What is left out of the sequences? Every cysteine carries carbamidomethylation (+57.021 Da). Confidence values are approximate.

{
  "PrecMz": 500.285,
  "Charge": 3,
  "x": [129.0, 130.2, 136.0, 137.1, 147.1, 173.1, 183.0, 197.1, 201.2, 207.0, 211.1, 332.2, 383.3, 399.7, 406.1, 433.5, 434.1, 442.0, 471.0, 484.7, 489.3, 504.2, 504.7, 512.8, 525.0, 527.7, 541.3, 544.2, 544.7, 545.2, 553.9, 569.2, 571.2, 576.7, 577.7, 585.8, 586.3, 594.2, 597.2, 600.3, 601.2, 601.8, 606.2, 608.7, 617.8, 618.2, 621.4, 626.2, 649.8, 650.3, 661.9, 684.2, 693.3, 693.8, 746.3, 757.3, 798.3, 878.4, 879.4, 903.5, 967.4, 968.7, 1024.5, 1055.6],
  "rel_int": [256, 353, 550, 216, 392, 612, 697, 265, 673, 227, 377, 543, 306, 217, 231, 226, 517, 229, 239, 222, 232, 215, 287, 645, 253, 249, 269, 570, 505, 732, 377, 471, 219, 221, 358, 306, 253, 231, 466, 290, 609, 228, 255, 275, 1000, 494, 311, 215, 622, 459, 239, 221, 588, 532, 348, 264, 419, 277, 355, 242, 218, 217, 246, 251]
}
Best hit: ISPIM(ox)IQRPDGKK
Confidence in the match: firm, 99%
Formula: C65H115N19O19S | Theoretical neutral mass: 1497.8337 Da | Intensity explained: 24% | Bond coverage: 7 of 12 | From protein: Carboxysome assembly protein CcmM (Tery_3849, Q10XY3) | Position in protein: 303-315 | Species: Trichodesmium erythraeum
Fragment annotation:
  147.1 y1
  332.2 y3
  544.2 y5
  545.2 y9 2+
  601.2 y10 2+
  649.8 y11 2+
  693.3 y12 2+
  201.2 b2
  129.0 y1-H2O
  173.1 a2

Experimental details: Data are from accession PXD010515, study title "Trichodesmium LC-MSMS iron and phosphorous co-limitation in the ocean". The sample analysed here came from Trichodesmium erythraeum IMS101. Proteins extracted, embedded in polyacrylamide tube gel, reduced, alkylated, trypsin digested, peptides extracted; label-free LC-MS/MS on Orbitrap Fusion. Recorded for this sample: strain: IMS101. Enzyme: trypsin. Note that the instrument was Orbitrap Fusion. Fragment m/z values are accurate only to about 0.5.